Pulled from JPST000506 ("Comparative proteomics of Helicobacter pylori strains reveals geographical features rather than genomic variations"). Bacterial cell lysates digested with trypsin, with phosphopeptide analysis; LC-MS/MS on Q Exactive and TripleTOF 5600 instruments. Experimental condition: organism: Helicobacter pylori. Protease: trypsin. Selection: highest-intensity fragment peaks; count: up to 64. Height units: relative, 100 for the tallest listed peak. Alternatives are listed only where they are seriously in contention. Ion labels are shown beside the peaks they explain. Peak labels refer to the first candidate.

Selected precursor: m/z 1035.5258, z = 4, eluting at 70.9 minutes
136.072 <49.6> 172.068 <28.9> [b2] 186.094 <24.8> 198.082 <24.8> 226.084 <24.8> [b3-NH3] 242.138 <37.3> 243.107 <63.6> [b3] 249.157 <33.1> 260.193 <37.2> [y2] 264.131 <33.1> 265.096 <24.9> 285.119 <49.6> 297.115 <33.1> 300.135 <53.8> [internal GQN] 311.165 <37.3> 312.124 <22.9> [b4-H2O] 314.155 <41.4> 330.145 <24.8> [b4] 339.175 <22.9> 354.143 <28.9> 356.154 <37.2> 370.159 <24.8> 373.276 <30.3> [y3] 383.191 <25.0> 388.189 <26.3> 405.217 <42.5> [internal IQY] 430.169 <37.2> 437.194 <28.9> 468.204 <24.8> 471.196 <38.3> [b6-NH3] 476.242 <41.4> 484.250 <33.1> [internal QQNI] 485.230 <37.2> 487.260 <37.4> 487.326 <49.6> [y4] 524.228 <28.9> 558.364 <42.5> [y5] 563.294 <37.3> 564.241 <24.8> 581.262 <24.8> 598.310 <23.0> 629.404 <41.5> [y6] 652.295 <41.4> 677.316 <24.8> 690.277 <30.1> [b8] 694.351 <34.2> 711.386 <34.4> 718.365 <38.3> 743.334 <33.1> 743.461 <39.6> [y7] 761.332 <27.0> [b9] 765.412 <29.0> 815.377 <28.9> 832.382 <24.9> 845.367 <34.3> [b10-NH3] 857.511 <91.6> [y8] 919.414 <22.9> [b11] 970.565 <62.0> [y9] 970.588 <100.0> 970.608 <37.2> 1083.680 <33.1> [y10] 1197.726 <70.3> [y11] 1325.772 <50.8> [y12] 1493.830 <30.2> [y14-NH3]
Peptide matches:
- NGASGTSDATGQNGQTYSQSAIQYLQGQQNILNNAANLLK, 90%
Mods: none
Formula: C172H276N54O65
Intensity explained: 44%
Cleavages seen: 17 of 39
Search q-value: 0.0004
Taxon: Helicobacter pylori
Precursor neutral mass: 4138.074 Da